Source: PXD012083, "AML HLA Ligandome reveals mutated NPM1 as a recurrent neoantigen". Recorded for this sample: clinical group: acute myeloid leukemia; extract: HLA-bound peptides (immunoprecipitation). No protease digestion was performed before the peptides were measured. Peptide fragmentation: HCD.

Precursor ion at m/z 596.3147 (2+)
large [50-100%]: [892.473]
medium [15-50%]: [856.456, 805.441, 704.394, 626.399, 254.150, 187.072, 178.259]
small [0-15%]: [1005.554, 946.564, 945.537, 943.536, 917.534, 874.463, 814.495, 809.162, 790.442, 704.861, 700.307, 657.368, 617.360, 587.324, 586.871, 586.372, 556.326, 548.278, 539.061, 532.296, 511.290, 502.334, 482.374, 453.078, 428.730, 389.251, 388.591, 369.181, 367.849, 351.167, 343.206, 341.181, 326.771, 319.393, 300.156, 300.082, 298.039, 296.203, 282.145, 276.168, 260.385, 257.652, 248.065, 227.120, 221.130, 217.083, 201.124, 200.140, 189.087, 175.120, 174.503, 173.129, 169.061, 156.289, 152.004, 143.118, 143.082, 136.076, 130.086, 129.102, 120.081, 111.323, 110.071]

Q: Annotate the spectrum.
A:
169.061,b2-18
173.129,int. IS-28
175.120,y1
187.072,b2
189.087,int. ST
201.124,int. IS
276.168,y2
282.145,b3-18
300.156,b3
369.181,b4-18
389.251,y3
502.334,y4
617.360,y5
704.394,y6
805.441,y7
874.463,y8-18
892.473,y8
1005.554,y9

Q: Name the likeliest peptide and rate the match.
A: EGISTSDIITR
ID confidence: 0.99
Competing matches: none